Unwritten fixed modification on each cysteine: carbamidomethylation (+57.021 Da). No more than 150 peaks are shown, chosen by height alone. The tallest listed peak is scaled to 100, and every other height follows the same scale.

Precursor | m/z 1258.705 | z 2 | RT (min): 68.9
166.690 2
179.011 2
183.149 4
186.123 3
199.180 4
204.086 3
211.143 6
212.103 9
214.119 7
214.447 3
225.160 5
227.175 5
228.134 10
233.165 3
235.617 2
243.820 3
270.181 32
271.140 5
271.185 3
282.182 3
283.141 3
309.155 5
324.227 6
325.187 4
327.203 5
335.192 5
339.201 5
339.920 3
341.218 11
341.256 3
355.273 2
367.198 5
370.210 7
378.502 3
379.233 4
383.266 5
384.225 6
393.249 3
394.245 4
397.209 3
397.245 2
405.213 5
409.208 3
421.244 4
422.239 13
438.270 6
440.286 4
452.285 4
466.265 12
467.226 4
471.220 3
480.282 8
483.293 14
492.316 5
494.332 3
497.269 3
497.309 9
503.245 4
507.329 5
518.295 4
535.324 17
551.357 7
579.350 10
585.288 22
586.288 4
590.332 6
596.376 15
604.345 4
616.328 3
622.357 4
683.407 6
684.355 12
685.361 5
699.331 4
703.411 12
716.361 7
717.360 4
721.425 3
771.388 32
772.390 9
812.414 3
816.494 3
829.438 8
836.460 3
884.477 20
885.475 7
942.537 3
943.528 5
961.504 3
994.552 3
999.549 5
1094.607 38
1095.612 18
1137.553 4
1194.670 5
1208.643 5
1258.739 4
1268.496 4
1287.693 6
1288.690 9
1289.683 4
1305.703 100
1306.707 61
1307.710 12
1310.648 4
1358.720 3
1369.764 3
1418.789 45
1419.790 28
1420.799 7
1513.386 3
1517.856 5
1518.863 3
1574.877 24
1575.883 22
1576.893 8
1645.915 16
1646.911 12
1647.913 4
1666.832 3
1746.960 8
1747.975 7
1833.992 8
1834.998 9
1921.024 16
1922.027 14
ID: GVIINVSSTAGVIPNPLLSVYSSTK (prob. 99%)
Modified residues: none | Cleavages seen: 18 of 24 | Protein match: RH59310p (spidey, Q9W3N1) | Taxon: Drosophila melanogaster | Residues the ladder does not order: G1-I3, P16-L17, Y21-S22, S23-K25
Marked peaks:
y12: 1305.703
y12 13C: 1306.707
y13: 1418.789
y10: 1094.607
b3: 270.181
y7: 771.388
y13 13C: 1419.790
y15: 1574.877
y15 13C: 1575.883
y5: 585.288
y8: 884.477
y10 13C: 1095.612
internal-PNPLL: 535.324
y19: 1921.024
y16: 1645.915
b6: 596.376
y19 13C: 1922.027
internal-IPNP: 422.239
y6: 684.355
y12 13C2: 1307.710
y16 13C: 1646.911
internal-IIN: 341.218
b6-NH3: 579.350
internal-IN: 228.134
y7 13C: 772.390
y18 13C: 1834.998
y12-H2O 13C: 1288.690
b5: 497.309
internal-PN: 212.103
b5-NH3: 480.282
y18: 1833.992
y15 13C2: 1576.893
y17: 1746.960
internal-NV: 214.119
y8 13C: 885.475
y13 13C2: 1420.799
y17 13C: 1747.975
internal-IP: 211.143
b7: 683.407
internal-NPLL: 438.270
y12-H2O: 1287.693
internal-PLL: 324.227
b11: 999.549
y14: 1517.856
y3: 335.192
internal-INV: 327.203
b4: 383.266
b13-NH3: 1194.670
y6 13C: 685.361
y11: 1208.643
internal-PNP: 309.155
internal-II: 227.175
internal-II-CO: 199.180
y16 13C2: 1647.913
y5 13C: 586.288
internal-IPN: 325.187
internal-IP-CO: 183.149
internal-PNPLLS: 622.357
y12-H2O 13C2: 1289.683
internal-VIIN: 440.286
b3 13C: 271.185
y14 13C: 1518.863
internal-NV-CO: 186.123
a4: 355.273

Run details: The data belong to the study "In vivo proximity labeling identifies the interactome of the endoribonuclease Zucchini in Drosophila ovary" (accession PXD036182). Taxon: Drosophila melanogaster. Conditions of this sample: material: ovary; genotype: transgenic Zucchini-TurboID; treatment: bait: Zucchini-TurboID; extract: streptavidin-enriched biotinylated peptides. The peptides result from digestion with trypsin. These are HCD spectra acquired on Orbitrap Eclipse.